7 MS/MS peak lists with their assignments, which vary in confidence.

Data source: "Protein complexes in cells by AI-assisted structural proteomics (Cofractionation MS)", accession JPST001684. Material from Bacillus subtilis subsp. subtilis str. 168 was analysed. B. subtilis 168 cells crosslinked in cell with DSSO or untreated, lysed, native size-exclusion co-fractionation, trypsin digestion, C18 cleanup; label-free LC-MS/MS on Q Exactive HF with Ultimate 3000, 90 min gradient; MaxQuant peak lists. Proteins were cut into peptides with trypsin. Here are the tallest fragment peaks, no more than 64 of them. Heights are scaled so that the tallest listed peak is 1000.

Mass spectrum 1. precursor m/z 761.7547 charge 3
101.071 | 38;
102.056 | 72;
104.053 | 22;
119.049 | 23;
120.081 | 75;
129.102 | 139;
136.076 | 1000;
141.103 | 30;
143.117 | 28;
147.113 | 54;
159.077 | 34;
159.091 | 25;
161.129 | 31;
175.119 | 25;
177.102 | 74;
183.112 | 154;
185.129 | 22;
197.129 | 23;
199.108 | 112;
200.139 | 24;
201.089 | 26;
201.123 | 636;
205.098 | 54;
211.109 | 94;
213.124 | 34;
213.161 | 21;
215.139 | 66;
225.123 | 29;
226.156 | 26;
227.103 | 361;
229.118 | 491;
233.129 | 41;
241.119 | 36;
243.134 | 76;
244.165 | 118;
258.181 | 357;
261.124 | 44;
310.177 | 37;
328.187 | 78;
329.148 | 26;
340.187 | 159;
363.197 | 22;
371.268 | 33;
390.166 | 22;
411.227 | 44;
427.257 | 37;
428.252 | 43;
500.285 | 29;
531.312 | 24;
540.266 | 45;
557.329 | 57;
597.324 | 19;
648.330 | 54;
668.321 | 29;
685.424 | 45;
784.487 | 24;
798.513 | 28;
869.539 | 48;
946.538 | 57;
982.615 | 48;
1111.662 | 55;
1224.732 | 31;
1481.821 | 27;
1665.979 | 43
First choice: EVYPELAEQLELAIKGE[Methyl]LPK (65%)
Measured neutral mass: 2282.242 Da
What each peak is:
136.08 imm. Y
201.12 a2
229.12 b2
227.10 PE internal
340.19 PEL internal
129.10 y1-H2O
244.17 y2
199.11 PE-CO internal
211.11 b2-H2O
243.13 EL internal
102.06 a1
215.14 EL-CO internal
557.33 y5
946.54 y17(2+)
1111.66 y10
147.11 y1
869.54 y8
540.27 PELAE internal
685.42 y6
261.12 YP internal
1665.98 y15
233.13 YP-CO internal
101.07 imm. Q
427.26 LELA internal
668.32 PELAEQ internal
225.12 EL-H2O internal
798.51 y7
329.15 AEQ internal
226.16 y2-H2O
390.17 YPE internal
185.13 LA internal

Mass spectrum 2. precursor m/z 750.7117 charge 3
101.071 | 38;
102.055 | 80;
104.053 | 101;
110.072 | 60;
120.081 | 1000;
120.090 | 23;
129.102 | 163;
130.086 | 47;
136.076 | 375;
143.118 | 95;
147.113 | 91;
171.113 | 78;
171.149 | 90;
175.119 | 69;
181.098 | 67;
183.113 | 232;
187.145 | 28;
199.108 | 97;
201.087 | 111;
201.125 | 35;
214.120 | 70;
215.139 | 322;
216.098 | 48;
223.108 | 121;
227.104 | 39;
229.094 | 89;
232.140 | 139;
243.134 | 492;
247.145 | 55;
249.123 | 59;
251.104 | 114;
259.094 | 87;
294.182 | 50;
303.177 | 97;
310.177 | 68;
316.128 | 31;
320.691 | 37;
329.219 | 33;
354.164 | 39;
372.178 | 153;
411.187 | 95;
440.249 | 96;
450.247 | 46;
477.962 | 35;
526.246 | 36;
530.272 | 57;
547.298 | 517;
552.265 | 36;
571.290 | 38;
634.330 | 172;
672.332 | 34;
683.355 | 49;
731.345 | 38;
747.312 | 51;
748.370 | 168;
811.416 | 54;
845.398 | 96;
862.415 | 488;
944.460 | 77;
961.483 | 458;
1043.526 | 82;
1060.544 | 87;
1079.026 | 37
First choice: no confident match
Measured neutral mass: 2249.113 Da

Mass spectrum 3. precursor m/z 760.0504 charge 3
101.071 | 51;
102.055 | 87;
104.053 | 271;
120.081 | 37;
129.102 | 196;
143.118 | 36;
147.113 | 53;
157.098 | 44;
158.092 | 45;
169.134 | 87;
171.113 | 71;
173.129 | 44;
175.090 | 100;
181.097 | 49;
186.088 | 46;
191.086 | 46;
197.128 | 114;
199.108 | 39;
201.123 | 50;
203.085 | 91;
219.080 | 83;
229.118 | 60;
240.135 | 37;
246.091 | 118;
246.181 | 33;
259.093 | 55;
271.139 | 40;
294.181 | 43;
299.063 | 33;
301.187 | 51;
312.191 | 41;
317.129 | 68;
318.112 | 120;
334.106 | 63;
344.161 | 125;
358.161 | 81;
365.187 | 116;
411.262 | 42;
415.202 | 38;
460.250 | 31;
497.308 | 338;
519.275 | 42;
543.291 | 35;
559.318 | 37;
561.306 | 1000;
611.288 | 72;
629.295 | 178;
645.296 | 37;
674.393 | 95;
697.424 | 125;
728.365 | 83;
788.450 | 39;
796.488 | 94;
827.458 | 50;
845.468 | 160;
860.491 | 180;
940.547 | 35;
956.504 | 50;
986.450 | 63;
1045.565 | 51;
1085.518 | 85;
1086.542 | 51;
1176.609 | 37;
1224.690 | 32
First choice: MADPTIVEEIMNAVSIPVM[Oxidation]AK as its M+3 isotope (90%)
Modifications: oxidation on M19 | Chemical formula: C98H167N23O32S3 | Organism: Bacillus subtilis | Measured neutral mass: 2277.129 Da (M+3 peak) | Order not fixed by the main ion series: M1-A2, P4-I6, N12-A13, V14-S15, P17-V18, M19-A20
What each peak is:
561.31 y5
497.31 y5-CH4SO
104.05 imm. M
129.10 y1-H2O
860.49 y8
629.30 b6
697.42 y7-CH4SO
344.16 PVM[Oxidation] internal
318.11 b3
246.09 MN internal
365.19 y3
197.13 PV internal
175.09 a2
674.39 y6
796.49 y8-CH4SO
203.09 b2
102.06 imm. E
169.13 PV-CO internal
219.08 M[Oxidation]A internal
728.37 b7
358.16 VEE internal
611.29 b6-H2O
171.11 AV internal
317.13 MNA internal
986.45 b9
229.12 VE internal
259.09 EE internal
147.11 y1
301.19 y3-CH4SO
1045.57 y10
201.12 y2-NH3
181.10 PT-H2O internal
191.09 M[Oxidation]A-CO internal
186.09 NA internal
158.09 NA-CO internal
294.18 PTI-H2O internal
411.26 PTIV internal
312.19 PTI internal
199.11 PT internal
415.20 PVM[Oxidation]A internal
1176.61 y11
143.12 AV-CO internal

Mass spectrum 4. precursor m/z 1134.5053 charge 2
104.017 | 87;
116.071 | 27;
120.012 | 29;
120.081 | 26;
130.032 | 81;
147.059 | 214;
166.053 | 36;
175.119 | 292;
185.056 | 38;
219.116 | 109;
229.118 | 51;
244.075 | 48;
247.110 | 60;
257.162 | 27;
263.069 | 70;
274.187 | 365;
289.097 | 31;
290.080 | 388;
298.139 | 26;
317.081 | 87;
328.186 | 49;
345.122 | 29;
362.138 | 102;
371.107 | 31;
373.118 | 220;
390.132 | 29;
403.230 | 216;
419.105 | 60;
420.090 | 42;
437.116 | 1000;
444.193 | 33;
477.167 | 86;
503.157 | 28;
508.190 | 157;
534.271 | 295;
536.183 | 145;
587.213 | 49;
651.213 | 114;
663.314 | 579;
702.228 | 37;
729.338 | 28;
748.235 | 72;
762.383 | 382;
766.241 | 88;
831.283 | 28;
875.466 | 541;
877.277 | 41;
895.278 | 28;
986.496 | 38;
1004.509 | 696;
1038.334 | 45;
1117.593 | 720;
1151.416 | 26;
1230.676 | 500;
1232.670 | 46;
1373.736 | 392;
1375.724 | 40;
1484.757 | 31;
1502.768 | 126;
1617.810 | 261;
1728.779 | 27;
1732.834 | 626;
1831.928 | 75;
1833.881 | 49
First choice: C[+71.0371]DM[+15.9949]VDDEE[+14.0157]LLELVEMEVR (40%)
Measured neutral mass: 2266.996 Da
What each peak is:
437.12 b3
1117.59 y9
1004.51 y8
1732.83 y14
663.31 y5
875.47 y7
1230.68 y10
1373.74 y11
290.08 b2
762.38 y6
274.19 y2
534.27 y4
175.12 y1
1617.81 y13
373.12 b3-CH4SO
403.23 y3
147.06 a1
508.19 a4
536.18 b4
1502.77 y12
651.21 b5
219.12 M[+15.9949]V-CO internal
362.14 DM[+15.9949]V internal
766.24 b6
477.17 DM[+15.9949]VD internal
748.24 b6-H2O
263.07 DM[+15.9949] internal
419.11 b3-H2O
247.11 M[+15.9949]V internal
229.12 VE internal
587.21 b5-CH4SO
1038.33 b8
877.28 b7-H2O
986.50 y8-H2O
1484.76 y12-H2O
390.13 EME internal
831.28 b7-CH4SO
895.28 b7
257.16 y2-NH3
1151.42 b9

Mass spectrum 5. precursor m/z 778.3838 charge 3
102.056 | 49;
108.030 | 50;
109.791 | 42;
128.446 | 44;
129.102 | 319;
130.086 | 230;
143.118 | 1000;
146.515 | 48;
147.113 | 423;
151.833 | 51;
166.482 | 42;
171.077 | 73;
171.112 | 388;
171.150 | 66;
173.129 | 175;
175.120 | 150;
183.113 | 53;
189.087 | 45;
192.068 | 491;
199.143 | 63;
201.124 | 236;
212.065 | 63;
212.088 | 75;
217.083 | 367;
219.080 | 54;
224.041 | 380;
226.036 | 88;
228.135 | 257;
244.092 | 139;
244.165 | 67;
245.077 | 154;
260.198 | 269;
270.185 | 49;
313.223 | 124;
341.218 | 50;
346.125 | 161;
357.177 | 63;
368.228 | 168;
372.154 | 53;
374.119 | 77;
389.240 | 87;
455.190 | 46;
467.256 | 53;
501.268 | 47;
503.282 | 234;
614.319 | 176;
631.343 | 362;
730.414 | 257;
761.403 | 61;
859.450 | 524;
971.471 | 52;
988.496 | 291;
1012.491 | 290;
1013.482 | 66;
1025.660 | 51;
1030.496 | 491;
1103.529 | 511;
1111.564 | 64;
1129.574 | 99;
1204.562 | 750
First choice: not identified
Measured neutral mass: 2332.130 Da

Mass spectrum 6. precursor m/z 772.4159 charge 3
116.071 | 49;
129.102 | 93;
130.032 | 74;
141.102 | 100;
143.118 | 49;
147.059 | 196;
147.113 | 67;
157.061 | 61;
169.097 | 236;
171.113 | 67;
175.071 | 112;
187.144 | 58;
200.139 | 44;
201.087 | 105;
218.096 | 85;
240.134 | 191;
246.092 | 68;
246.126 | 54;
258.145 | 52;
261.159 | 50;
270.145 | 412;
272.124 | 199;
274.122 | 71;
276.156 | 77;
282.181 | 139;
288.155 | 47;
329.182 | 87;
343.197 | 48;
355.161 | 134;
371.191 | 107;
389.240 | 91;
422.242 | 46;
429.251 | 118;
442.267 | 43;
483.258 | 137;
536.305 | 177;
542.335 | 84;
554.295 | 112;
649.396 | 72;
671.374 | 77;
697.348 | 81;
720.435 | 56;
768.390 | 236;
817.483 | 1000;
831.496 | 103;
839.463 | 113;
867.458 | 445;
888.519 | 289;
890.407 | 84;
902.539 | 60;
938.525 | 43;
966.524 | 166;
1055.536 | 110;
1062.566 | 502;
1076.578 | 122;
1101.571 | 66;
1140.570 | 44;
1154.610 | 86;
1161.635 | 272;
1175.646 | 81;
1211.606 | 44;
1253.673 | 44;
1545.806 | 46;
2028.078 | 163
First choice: SSIPAADKAE[+14.0157]AVVC[+71.0371]APALFLEK (25%) / SSIPAAD[+14.0157]KAEAVVC[+71.0371]APALFLEK (10%)
The peaks do not settle the modification site.
Measured neutral mass: 2314.226 Da
What each peak is (first sequence):
817.48 y7
1062.57 y9
270.15 b3-H2O
888.52 y8
1161.64 y10
169.10 PA internal
240.13 PAA internal
536.31 y4
2028.08 y19
282.18 IPA internal
483.26 PAADK internal
355.16 PAAD internal
429.25 PALF internal
175.07 b2
554.30 PAADKA internal
1055.54 b11
141.10 PA-CO internal
129.10 y1-H2O
389.24 y3
1154.61 b12
218.10 C[+71.0371]A-CO internal
542.34 PALFL internal
671.37 PALFLE internal
276.16 y2
649.40 y5
274.12 VC[+71.0371] internal
246.09 C[+71.0371]A internal
147.11 y1
171.11 AV internal
157.06 b2-H2O
720.44 y6
246.13 VC[+71.0371]-CO internal
258.15 y2-H2O
261.16 LF internal
143.12 AV-CO internal
343.20 KAE[+14.0157] internal
288.16 b3
1253.67 b13
200.14 KA internal

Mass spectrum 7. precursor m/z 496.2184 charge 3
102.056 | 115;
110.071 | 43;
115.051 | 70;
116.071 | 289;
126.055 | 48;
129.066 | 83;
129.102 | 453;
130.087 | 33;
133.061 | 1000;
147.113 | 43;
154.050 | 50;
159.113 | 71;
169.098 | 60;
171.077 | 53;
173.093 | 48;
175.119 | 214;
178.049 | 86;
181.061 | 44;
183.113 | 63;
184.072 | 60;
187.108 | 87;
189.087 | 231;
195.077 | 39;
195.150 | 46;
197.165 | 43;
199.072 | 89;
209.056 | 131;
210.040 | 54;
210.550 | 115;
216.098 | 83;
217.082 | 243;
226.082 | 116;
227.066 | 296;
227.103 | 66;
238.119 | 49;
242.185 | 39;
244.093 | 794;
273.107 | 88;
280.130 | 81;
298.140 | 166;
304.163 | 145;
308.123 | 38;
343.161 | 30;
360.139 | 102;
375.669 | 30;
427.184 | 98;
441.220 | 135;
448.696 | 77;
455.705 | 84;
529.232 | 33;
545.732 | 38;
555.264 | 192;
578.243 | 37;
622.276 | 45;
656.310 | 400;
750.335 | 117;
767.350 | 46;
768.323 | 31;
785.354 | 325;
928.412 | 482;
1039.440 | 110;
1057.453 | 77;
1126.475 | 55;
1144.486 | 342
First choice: DQVSEE[Methyl]ETNHER (85%)
Modifications: methylation on E6 | Chemical formula: C58H91N19O27 | Error: +0.1 ppm | Organism: Bacillus subtilis | Measured neutral mass: 1485.633 Da | Order not fixed by the main ion series: D1-Q2
What each peak is:
244.09 b2
928.41 y7
656.31 y5
1144.49 y9
785.35 y6
227.07 b2-NH3
217.08 SE internal
189.09 SE-CO internal
175.12 y1
555.26 y4
304.16 y2
441.22 y3
226.08 b2-H2O
102.06 imm. E
1039.44 y8-H2O
360.14 SEE[Methyl] internal
199.07 SE-H2O internal
273.11 EE[Methyl] internal
187.11 VS internal
455.71 y7-H2O(2+)
216.10 a2
1057.45 y8
159.11 VS-CO internal
169.10 VS-H2O internal
1126.48 y9-H2O
767.35 y6-H2O
622.28 y10(2+)
110.07 imm. H
529.23 y8(2+)
768.32 y6-NH3
343.16 b3